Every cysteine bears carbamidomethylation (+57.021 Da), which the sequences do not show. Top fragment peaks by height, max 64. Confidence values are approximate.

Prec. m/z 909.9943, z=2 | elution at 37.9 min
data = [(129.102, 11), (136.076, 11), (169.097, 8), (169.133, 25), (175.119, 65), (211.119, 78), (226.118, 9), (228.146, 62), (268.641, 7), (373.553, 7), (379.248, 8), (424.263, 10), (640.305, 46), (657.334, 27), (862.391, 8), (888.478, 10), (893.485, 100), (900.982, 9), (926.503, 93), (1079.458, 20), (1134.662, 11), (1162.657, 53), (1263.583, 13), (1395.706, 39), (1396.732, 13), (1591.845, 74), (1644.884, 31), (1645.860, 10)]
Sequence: ARPVPAVSDAVVPQQER
Reliability: 90%
Also possible: none in contention
Mods: none
Backbone bonds with an ion: 5 of 16
Taxon: Myxococcus xanthus
Residues whose order the peaks leave open: A1-R2, P3-V4, P5-D9, A10-V12, P13-E16
Fragment matches: 169.10 (internal PA) | 175.12 (y1) | 211.12 (b2-NH3) | 226.12 (internal PQ) | 228.15 (b2) | 424.26 (b4) | 640.31 (y5-NH3) | 657.33 (y5) | 893.49 (b9) | 900.98 (precursor-H2O++) | 926.50 (y8) | 1134.66 (a12) | 1162.66 (b12) | 1395.71 (y13) | 1591.85 (y15) | 1644.88 (b16)

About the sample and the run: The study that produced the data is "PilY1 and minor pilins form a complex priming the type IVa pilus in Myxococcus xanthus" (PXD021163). Sample from Myxococcus xanthus DK 1622. Conditions of this sample: strain: DK1622 derivative. Proteolytic enzyme: trypsin. Recorded on Q Exactive.